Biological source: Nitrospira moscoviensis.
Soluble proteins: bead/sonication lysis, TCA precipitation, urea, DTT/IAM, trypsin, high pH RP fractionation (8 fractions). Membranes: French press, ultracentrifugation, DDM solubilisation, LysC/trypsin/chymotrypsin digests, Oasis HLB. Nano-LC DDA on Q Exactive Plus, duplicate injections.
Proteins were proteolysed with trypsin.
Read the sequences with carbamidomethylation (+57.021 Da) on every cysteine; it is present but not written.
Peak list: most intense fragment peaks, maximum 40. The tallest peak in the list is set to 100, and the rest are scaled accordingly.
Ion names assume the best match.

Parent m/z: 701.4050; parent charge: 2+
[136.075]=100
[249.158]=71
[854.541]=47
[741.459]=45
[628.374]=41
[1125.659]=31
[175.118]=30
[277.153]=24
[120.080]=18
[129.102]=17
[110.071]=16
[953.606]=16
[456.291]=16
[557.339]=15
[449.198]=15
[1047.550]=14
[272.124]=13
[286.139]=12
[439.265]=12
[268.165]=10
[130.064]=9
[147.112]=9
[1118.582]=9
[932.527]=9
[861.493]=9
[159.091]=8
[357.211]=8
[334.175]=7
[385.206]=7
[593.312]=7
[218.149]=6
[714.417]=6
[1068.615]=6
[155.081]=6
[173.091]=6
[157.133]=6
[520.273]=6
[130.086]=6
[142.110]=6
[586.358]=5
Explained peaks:
* 136.075 = Imm-Y
* 175.118 = y1
* 249.158 = a2
* 272.124 = int(GDV)
* 277.153 = b2
* 286.139 = int(LGD)
* 334.175 = b3
* 385.206 = int(LGDV)
* 439.265 = y4-17
* 449.198 = b4
* 456.291 = y4
* 557.339 = y5
* 628.374 = y6
* 741.459 = y7
* 854.541 = y8
* 953.606 = y9
* 1125.659 = y11
Matches:
* YLGDVLLATPALR (prob. 99%)
PTMs: none
Elemental formula: C65H108N16O18
Error: -5.2 ppm
Share of listed intensity explained: 72%
Backbone bonds with an ion: 9 of 12
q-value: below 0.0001
Observed mass: 1400.795 Da
Order not shown by the fragments: Y1-L2, P10-L12
Looks chimeric with: ATLADAFQVALQR (2+), giving b2 173.091, b4 357.211, y6 714.417, y7 861.493, y8 932.527, y9 1047.550